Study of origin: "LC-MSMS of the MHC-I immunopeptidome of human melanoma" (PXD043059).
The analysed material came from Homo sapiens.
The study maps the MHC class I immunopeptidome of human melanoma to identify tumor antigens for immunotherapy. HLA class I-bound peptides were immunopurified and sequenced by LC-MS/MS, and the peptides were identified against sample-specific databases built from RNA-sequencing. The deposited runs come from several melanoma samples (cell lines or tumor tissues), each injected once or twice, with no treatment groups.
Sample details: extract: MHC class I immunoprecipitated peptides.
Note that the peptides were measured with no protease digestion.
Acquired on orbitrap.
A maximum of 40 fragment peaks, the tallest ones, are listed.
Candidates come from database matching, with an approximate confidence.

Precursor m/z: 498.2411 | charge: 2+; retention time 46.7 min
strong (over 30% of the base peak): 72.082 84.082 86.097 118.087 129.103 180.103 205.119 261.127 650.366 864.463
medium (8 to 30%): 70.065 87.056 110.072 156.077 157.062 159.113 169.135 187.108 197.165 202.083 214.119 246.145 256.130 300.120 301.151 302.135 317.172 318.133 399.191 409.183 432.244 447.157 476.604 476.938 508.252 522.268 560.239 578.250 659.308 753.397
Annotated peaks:
immonium V 72.082
immonium L/I 86.097
immonium N 87.056
y1 118.087
y2-H2O 187.108
y2 205.119
b2 261.127
y3-H2O 301.151
y3-NH3 302.135
b5-H2O 560.239
b5 578.250
b6-H2O 659.308
Ranking: {"LM(ox)SETVNSV": "99%"}
Elemental formula: C40H70N10O17S; Calculated monoisotopic mass: 994.4641 Da; Precursor mass error: +3.5 ppm; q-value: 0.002; Protein: Transient receptor potential cation channel subfamily V member 2 (TRPV2, Q9Y5S1); Position in protein: 644-652; Taxon: Homo sapiens; Observed mass: 994.468 Da